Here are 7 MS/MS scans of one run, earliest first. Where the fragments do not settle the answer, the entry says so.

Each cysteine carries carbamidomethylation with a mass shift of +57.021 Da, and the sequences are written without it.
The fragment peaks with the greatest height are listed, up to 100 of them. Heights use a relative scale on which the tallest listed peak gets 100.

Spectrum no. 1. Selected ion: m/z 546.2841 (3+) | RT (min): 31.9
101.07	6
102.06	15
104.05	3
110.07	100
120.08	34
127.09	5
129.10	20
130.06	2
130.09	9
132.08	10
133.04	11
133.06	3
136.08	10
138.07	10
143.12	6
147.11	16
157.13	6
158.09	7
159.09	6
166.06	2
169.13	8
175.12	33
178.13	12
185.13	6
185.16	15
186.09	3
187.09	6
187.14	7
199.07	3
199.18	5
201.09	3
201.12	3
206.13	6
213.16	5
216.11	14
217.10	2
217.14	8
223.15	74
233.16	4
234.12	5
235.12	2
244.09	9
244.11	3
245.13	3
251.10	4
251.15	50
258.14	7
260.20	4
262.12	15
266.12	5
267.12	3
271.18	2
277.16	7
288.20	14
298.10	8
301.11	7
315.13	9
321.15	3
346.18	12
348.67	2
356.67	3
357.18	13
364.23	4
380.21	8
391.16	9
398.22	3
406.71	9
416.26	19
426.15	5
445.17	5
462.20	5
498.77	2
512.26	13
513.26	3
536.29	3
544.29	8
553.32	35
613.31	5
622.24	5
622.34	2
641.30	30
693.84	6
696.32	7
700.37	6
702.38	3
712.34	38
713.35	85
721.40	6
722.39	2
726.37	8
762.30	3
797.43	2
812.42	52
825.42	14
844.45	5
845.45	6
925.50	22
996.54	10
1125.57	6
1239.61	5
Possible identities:
#1 HIFNEALVCHQIR, almost certain, 99%
Formula: C72H113N23O19S
Theoretical neutral mass: 1635.8304 Da
Protein: Unconventional myosin-Ib (MYO1B, O43795)
Location: 605-617
Ion assignments: imm(Q) at 101.07; imm(E) at 102.06; imm(H) at 110.07; imm(F) at 120.08; imm(C(cam)) at 133.04; AL-CO internal at 157.13; y1-NH3 at 158.09; y1 at 175.12; AL internal at 185.13; LV-CO internal at 185.16; EA internal at 201.09; LV internal at 213.16; a2 at 223.15; FN-CO internal at 234.12; b2 at 251.15; FN internal at 262.12; HQ internal at 266.12; y2-NH3 at 271.18; y4++ at 277.16; y2 at 288.20; CH internal at 298.10; NEA internal at 315.13; b5++ at 321.15; y5-NH3++ at 348.67; b6++ at 356.67; y5++ at 357.18; b3-H2O at 380.21; FNE internal at 391.16; b3 at 398.22; y6++ at 406.71; y3 at 416.26; CHQ internal at 426.15; FNEA internal at 462.20; y8++ at 498.77; b4 at 512.26; y4-NH3 at 536.29; y4 at 553.32; a5 at 613.31; b5 at 641.30; y11++ at 693.84; y5-NH3 at 696.32; b6 at 712.34; y5 at 713.35; a7 at 797.43; y6 at 812.42; b7 at 825.42; y7 at 925.50; y8 at 996.54; y10 at 1239.61

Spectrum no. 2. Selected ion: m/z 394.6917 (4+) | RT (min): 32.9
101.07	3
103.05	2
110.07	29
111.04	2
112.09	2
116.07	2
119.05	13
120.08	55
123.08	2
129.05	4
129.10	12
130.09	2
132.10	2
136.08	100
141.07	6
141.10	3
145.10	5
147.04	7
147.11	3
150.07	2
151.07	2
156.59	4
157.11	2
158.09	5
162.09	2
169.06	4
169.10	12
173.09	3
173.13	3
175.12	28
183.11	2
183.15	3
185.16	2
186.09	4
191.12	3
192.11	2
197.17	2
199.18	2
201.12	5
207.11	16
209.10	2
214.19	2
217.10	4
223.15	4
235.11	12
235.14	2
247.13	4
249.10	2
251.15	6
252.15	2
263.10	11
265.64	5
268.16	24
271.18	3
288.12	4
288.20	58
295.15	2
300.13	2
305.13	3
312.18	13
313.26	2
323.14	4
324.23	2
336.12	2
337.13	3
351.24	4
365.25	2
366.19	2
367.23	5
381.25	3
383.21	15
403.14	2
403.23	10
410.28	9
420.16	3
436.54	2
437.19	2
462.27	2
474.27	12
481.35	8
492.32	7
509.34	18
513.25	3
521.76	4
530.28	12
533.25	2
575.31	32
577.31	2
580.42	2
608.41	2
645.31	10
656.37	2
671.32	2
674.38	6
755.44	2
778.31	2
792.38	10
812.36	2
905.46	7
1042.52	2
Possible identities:
#1 YANGQHLFDFAHR, almost certain, 99%
Formula: C72H98N22O19
Theoretical neutral mass: 1574.7379 Da
Protein: Galectin-4 (LGALS4, P56470)
Location: 288-300
Ion assignments: imm(Q) at 101.07; imm(H) at 110.07; imm(R-NH3) at 112.09; imm(F) at 120.08; imm(Y) at 136.08; y2++ at 156.59; y1-H2O at 157.11; y1-NH3 at 158.09; y1 at 175.12; AN internal at 186.09; y3++ at 192.11; a2 at 207.11; AH internal at 209.10; b2-H2O at 217.10; HL-CO internal at 223.15; b2 at 235.11; HL internal at 251.15; FD internal at 263.10; y4++ at 265.64; y2-NH3 at 295.15; NGQ internal at 300.13; y2 at 312.18; GQH internal at 323.14; y3-NH3 at 366.19; y3 at 383.21; NGQH internal at 437.19; HLFD internal at 513.25; y8++ at 521.76; y4 at 530.28; y5 at 645.31; y11++ at 671.32; y6 at 792.38; y7 at 905.46; y8 at 1042.52

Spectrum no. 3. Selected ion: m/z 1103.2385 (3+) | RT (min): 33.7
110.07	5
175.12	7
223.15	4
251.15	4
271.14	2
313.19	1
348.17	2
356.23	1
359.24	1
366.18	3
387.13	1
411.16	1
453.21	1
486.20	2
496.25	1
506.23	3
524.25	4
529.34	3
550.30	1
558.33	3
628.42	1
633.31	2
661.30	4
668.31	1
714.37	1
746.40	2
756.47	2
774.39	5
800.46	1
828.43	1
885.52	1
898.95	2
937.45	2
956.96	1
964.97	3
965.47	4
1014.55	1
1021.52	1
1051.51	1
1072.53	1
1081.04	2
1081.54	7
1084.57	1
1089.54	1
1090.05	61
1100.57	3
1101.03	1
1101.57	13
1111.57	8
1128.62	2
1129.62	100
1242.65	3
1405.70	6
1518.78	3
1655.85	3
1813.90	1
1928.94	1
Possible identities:
#1 [Acetyl]-TKLAIEAGFRHIDSAHLYNNEEQVGLAIR, almost certain, 99%
Formula: C146H231N43O45
Theoretical neutral mass: 3306.7109 Da
Ion assignments: imm(H) at 110.07; y1 at 175.12; HI-CO internal at 223.15; HI internal at 251.15; y3 at 359.24; HID internal at 366.18; DSAH internal at 411.16; HIDS internal at 453.21; y5 at 529.34; y6 at 628.42; y7 at 756.47; y14++ at 828.43; y8 at 885.52; y16-NH3++ at 898.95; y17++ at 964.97; y17++ iso1 at 965.47; y9 at 1014.55; y18++ at 1021.52; y19-H2O++ at 1081.04; y19-NH3++ at 1081.54; y19++ at 1090.05; y10-NH3 at 1111.57; b10 at 1129.62; y11 at 1242.65; y12 at 1405.70; y13 at 1518.78; y14 at 1655.85; y16 at 1813.90; y17 at 1928.94

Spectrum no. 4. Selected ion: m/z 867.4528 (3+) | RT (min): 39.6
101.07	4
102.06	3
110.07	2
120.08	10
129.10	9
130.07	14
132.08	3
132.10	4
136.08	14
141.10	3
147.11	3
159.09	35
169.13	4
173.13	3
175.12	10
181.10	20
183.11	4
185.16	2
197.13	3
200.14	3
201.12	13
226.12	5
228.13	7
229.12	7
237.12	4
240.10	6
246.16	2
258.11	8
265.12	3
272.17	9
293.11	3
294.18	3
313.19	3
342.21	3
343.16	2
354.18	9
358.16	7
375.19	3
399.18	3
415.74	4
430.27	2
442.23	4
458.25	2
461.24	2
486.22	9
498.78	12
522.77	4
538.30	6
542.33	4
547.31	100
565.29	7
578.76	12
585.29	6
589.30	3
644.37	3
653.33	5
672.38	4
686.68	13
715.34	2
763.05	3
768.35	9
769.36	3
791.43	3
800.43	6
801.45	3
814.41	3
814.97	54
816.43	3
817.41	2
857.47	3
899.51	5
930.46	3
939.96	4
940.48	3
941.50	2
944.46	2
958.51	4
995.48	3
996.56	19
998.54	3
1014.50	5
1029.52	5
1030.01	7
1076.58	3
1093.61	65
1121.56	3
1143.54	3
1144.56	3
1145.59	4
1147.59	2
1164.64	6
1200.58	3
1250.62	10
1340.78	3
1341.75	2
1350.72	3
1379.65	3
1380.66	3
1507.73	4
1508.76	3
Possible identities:
#1 KNVSIN[Deamidated]TVTYEWAPPVQNQALAR, highly likely, 95%
Formula: C116H182N32O36
Theoretical neutral mass: 2599.3395 Da
Protein: Testin (TES, Q9UGI8)
Location: 102-124
Ion assignments: imm(Q) at 101.07; imm(E) at 102.06; imm(Y) at 136.08; imm(W) at 159.09; PV-CO internal at 169.13; SI-CO internal at 173.13; y1 at 175.12; SI-H2O internal at 183.11; PV internal at 197.13; VQ-CO internal at 200.14; SI internal at 201.12; b2-NH3 at 226.12; VQ internal at 228.13; IN[Deamidated] internal at 229.12; TY-CO internal at 237.12; y2 at 246.16; TY internal at 265.12; YE internal at 293.11; PPV internal at 294.18; QAL internal at 313.19; b3 at 342.21; y4 at 430.27; y9++ at 498.78; b5 at 542.33; y10++ at 547.31; y6 at 672.38; y7 at 800.43; b8 at 857.47; y8 at 899.51; b9-NH3 at 941.50; b9 at 958.51; y9 at 996.56; y18++ at 1030.01; y10-NH3 at 1076.58; y10 at 1093.61; b10 at 1121.56; y11 at 1164.64; b11 at 1250.62; y12 at 1350.72; b13 at 1507.73

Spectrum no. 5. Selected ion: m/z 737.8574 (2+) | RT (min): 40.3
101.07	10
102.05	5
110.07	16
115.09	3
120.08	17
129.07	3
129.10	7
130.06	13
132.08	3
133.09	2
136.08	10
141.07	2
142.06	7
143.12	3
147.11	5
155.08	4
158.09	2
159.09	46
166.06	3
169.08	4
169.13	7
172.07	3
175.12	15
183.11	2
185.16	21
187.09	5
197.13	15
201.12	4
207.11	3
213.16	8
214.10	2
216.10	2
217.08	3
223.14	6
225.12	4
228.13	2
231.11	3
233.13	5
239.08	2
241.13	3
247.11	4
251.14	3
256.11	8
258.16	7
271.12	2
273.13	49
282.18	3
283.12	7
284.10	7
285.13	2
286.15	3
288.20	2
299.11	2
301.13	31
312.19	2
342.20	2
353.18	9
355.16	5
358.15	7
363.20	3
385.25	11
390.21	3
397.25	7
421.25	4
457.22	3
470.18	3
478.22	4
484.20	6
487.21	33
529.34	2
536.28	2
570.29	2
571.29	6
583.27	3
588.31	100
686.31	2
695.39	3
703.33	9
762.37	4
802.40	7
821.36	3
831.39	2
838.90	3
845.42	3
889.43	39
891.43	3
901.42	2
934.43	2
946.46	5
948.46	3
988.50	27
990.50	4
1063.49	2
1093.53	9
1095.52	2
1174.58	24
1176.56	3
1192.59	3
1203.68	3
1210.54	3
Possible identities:
#1 NWWVSVDPTSQR, almost certain, 99%
Formula: C66H95N19O20
Theoretical neutral mass: 1473.7001 Da
Protein: OTU domain-containing protein 7B (OTUD7B, Q6GQQ9)
Location: 171-182
Ion assignments: imm(Q) at 101.07; y1-NH3 at 158.09; imm(W) at 159.09; y1 at 175.12; SQ internal at 216.10; a2 at 273.13; b2-H2O at 283.12; y2-NH3 at 286.15; b2 at 301.13; y3 at 390.21; b3-NH3 at 470.18; b3 at 487.21; y5-H2O at 570.29; y5 at 588.31; y6-NH3 at 686.31; y6 at 703.33; y7 at 802.40; y8 at 889.43; y9 at 988.50; y10 at 1174.58

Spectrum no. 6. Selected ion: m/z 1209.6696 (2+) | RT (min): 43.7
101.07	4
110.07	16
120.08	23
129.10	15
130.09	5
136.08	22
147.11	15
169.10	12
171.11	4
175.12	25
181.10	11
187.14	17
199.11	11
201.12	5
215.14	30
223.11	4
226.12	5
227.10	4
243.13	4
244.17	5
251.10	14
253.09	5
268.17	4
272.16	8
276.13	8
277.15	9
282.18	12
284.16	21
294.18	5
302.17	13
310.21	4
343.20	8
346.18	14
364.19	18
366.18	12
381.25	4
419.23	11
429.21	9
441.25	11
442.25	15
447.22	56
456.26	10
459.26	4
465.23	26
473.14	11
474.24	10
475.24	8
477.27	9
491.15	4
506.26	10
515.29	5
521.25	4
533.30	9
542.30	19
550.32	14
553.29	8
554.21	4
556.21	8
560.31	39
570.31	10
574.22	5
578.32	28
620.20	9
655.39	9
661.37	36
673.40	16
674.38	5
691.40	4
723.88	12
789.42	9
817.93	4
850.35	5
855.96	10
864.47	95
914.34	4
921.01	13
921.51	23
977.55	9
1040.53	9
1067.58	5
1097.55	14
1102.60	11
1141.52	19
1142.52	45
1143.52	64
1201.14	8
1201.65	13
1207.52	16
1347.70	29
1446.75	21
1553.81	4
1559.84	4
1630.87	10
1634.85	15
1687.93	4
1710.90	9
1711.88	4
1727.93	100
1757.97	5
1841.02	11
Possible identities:
#1 TLSYLLPAIVHINHQPFLERG, almost certain, 99%
Formula: C113H176N30O29
Theoretical neutral mass: 2417.3219 Da
Protein: Probable ATP-dependent RNA helicase DDX5 (DDX5, P17844)
Location: 145-165
Ion assignments: imm(Q) at 101.07; imm(H) at 110.07; imm(F) at 120.08; imm(Y) at 136.08; PA internal at 169.10; a2 at 187.14; LS internal at 201.12; b2 at 215.14; SY-CO internal at 223.11; QP internal at 226.12; LE internal at 243.13; SY internal at 251.10; YL internal at 277.15; LPA internal at 282.18; b3-H2O at 284.16; b3 at 302.17; LSY-H2O internal at 346.18; LSY internal at 364.19; PAIV internal at 381.25; b4-H2O at 447.22; y4-H2O at 456.26; b4 at 465.23; LSYL internal at 477.27; a5 at 550.32; b5-H2O at 560.31; b5 at 578.32; b6-H2O at 673.40; b6 at 691.40; y12++ at 723.88; y15-NH3++ at 855.96; y15++ at 864.47; y16++ at 921.01; y16++ iso1 at 921.51; y17++ at 977.55; y9 at 1097.55; y19++ at 1102.60; precursor-NH3++ at 1201.14; y11 at 1347.70; y12 at 1446.75; y13 at 1559.84; y14 at 1630.87; y15-NH3 at 1710.90; y15 at 1727.93; y16 at 1841.02

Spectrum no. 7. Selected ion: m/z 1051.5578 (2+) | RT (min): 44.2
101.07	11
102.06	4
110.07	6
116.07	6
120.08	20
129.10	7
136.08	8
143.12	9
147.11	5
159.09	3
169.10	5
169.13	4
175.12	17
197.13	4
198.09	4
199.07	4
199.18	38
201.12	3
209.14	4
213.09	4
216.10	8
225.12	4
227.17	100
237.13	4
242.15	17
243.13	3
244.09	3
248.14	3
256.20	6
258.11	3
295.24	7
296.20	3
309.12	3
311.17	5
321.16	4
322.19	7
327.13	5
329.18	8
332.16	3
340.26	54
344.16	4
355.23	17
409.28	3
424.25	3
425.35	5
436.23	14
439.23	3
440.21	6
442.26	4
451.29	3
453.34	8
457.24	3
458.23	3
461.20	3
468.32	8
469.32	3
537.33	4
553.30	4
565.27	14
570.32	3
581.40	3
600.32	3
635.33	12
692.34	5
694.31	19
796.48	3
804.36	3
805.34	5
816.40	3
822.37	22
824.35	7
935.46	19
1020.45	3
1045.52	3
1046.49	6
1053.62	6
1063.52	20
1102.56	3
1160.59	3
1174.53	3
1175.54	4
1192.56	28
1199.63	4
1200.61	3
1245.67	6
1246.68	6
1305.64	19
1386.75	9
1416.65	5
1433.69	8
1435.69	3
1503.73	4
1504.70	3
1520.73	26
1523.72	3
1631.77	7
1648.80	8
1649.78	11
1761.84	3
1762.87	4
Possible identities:
#1 LLLLQ[Deamidated]SQLEQLQEENFR, more likely than not, 80%
#2 LLLLQSQLEQLQEENFR as its M+1 isotope, less likely, 15%
A deamidated peptide is hard to tell from a heavier isotope of the unmodified one.
Protein: Protein Hook homolog 2 (HOOK2, Q96ED9)
Location: 238-254
Ion assignments (first sequence): imm(Q) at 101.07; imm(E) at 102.06; imm(F) at 120.08; y1 at 175.12; SQ-H2O internal at 198.09; a2 at 199.18; SQ internal at 216.10; b2 at 227.17; QL internal at 242.15; LQ[Deamidated] internal at 243.13; EN internal at 244.09; EQ internal at 258.11; SQL-H2O internal at 311.17; y2 at 322.19; SQL internal at 329.18; b3 at 340.26; a4 at 425.35; y3 at 436.23; b4 at 453.34; y4 at 565.27; y5 at 694.31; y6-H2O at 804.36; y6-NH3 at 805.34; y6 at 822.37; y7 at 935.46; y8-NH3 at 1046.49; y8 at 1063.52; y9 at 1192.56; y10 at 1305.64; y11 at 1433.69; y12 at 1520.73; y13-H2O at 1631.77; y13 at 1649.78; y14 at 1762.87

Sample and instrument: Sample species: Homo sapiens. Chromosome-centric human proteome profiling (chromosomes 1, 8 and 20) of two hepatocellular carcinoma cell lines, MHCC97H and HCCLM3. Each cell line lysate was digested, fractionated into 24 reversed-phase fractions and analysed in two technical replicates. Experimental condition: run type: fraction series; strain: HCCLM3; material: cells; health: hepatocellular carcinoma; method: Q Exactive, data-dependent LC-MS/MS. Precursor fragmentation: HCD.